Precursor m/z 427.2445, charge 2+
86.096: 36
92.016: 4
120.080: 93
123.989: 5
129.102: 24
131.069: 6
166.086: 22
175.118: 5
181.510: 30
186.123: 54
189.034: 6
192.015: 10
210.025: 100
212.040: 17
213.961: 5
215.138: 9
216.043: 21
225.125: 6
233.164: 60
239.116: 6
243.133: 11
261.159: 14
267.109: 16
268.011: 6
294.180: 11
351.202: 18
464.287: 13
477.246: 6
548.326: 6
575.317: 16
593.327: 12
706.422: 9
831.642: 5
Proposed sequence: FLEIGKF
P(correct): 99%
Formula: C43H64N8O10 | Calculated mass: 852.4745 Da | Error: -0.1 ppm | Bonds covered: 5 of 6 | Source protein: Fatty acid synthase (FASN, P49327) | Protein positions: 1766-1772 | Taxon: Homo sapiens | Residues whose order the peaks leave open: F1-L2
Explained peaks:
* 166.09 = y1
* 294.18 = y2
* 351.20 = y3
* 464.29 = y4
* 593.33 = y5
* 261.16 = b2
* 575.32 = y5-H2O
* 233.16 = a2
* 186.12 = int GK
* 215.14 = int LE-CO
* 225.13 = int LE-H2O
* 243.13 = int LE
* 86.10 = immonium L/I
* 120.08 = immonium F

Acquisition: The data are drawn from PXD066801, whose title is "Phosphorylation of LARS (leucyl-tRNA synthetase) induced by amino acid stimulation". Material from Homo sapiens was analysed. Sample details: strain: HEK293T; material: cells; genotype: overexpression of FLAG-tagged LARS; extract: anti-FLAG affinity purification, in-gel digest of LARS band. For digestion, trypsin was used. Note that the instrument was Orbitrap Eclipse.